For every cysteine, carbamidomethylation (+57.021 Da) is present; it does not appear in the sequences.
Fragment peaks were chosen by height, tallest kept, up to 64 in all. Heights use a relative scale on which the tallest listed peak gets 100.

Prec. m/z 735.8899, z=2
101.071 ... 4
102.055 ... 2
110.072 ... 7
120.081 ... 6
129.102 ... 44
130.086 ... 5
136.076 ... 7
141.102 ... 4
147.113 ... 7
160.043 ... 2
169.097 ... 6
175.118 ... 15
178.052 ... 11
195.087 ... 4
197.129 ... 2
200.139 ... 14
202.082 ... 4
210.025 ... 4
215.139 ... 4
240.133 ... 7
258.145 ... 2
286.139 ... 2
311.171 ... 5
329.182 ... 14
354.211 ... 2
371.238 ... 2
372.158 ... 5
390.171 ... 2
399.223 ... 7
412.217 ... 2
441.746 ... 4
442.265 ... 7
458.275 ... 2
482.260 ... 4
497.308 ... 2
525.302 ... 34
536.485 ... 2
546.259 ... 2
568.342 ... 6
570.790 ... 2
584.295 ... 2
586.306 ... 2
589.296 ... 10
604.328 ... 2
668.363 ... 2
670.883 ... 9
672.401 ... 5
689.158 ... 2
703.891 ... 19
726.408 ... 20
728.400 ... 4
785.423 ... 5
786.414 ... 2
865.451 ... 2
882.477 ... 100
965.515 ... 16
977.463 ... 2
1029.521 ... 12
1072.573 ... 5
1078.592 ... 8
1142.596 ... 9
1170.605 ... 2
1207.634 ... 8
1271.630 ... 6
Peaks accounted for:
102.055	Imm-E
175.118	y1
197.129	int. PV
200.139	b2
202.082	int. NS
240.133	int. KE-18
258.145	int. KE
311.171	b3-18
329.182	b3
354.211	y3-17
371.238	y3
372.158	int. ELM[Oxidation]-18
390.171	int. ELM[Oxidation]
441.746	y9(2+)
442.265	b4
458.275	y4
525.302	b5-64
589.296	b5
703.891	prec-64(2+)
728.400	y7
785.423	y8
865.451	y9-17
882.477	y9
965.515	y10-64
1029.521	y10
1078.592	y11-64
1142.596	y11
1207.634	y12-64
1271.630	y12
Best candidate: AKELM[Oxidation]PGGVNSPVR
Certainty: firm
Error: -0.5 ppm | Intensity explained: 62% | Cleavages seen: 9 of 13 | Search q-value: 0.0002

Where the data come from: organism=Nicotiana benthamiana. Leaf lysate GFP-Trap affinity capture, SDS elution, stacking-gel concentration, reduction/alkylation, in-gel trypsin digestion; nanoLC (EASY-nLC 1000, PepMap C18) MS/MS on Q Exactive. Sample conditions: material: leaf GFP affinity capture eluate; extract: GFP-Trap pull-down, in-gel trypsin digest. Digestion protease: trypsin. What were the spectra measured on? Q Exactive.